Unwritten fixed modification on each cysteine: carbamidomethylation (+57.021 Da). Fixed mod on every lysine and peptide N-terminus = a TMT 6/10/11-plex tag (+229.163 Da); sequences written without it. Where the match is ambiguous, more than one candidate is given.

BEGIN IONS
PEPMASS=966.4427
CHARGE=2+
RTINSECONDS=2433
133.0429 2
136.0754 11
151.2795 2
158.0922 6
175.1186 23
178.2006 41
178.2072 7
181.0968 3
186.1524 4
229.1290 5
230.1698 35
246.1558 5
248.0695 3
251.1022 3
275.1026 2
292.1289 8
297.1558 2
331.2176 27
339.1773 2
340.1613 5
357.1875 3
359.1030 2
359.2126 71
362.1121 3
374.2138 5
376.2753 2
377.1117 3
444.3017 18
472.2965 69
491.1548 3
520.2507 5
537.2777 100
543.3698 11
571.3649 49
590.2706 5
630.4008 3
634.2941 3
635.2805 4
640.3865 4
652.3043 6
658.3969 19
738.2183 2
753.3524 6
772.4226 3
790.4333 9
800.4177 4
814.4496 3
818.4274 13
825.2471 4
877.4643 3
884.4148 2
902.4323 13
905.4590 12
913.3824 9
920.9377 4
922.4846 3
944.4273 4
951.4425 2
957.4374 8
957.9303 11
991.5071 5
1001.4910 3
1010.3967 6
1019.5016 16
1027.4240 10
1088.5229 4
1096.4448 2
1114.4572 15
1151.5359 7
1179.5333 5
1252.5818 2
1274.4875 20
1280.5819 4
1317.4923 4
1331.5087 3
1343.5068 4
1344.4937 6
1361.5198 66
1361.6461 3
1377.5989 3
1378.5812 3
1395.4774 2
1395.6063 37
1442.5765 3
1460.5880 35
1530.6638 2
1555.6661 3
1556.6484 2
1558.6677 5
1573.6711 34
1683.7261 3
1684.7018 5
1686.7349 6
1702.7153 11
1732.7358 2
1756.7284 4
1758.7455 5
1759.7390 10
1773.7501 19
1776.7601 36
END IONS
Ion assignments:
immonium C(cam): 133.0429
immonium Y: 136.0754
y(1)-NH3+: 158.0922
y(1)+: 175.1186
y(2)-NH3+: 229.1290
tag ion: 230.1698
y(2)+: 246.1558
int. SC: 248.0695
int. YQ: 292.1289
a(1)+: 331.2176
y(3)-NH3+: 357.1875
int. CTD-H2O: 359.1030
b(1)+: 359.2126
int. CSN: 362.1121
y(3)+: 374.2138
int. CTD: 377.1117
a(2)+: 444.3017
b(2)+: 472.2965
int. NCTD: 491.1548
y(4)-NH3+: 520.2507
y(4)+: 537.2777
a(3)+: 543.3698
b(3)+: 571.3649
a(4)+: 630.4008
y(5)-H2O+: 634.2941
y(5)-NH3+: 635.2805
b(4)-H2O+: 640.3865
y(5)+: 652.3043
b(4)+: 658.3969
y(6)+: 753.3524
a(5)+: 790.4333
b(5)-H2O+: 800.4177
b(5)+: 818.4274
a(6)+: 877.4643
b(6)+: 905.4590
y(7)+: 913.3824
p-H2O++: 957.4374
p-NH3++: 957.9303
a(7)+: 991.5071
b(7)-H2O+: 1001.4910
y(8)-NH3+: 1010.3967
b(7)+: 1019.5016
y(8)+: 1027.4240
y(9)-H2O+: 1096.4448
y(9)+: 1114.4572
a(8)+: 1151.5359
b(8)+: 1179.5333
a(9)+: 1252.5818
y(10)+: 1274.4875
b(9)+: 1280.5819
y(11)-H2O+: 1343.5068
y(11)-NH3+: 1344.4937
y(11)+: 1361.5198
b(10)-H2O+: 1377.5989
b(10)-NH3+: 1378.5812
b(10)+: 1395.6063
y(12)-H2O+: 1442.5765
y(12)+: 1460.5880
y(13)-H2O+: 1555.6661
y(13)-NH3+: 1556.6484
b(11)+: 1558.6677
y(13)+: 1573.6711
b(12)+: 1686.7349
Putative peptide: ELVSCSNCTDYQAR
Estimated confidence: 0.99
Mass error: -0.4 ppm | Share of listed intensity explained: 79% | Bonds covered: 13 of 13 | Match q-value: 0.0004 | Protein match: Serine--tRNA ligase, cytoplasmic (Sars1, P26638) | Residues: 391-404 | Organism: Mus musculus | Order taken from the database: none

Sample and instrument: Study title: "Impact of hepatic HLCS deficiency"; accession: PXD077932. The sample was sourced from Mus musculus. Sample details: run type: fraction series; material: liver; genotype: Hlcs floxed; time: 24 h fasted; tmt mix: eGFP-injected control and iCre-injected Hlcs liver knockout; fraction: 21. The peptides result from digestion with trypsin. Setup: Orbitrap Fusion Lumos, HCD.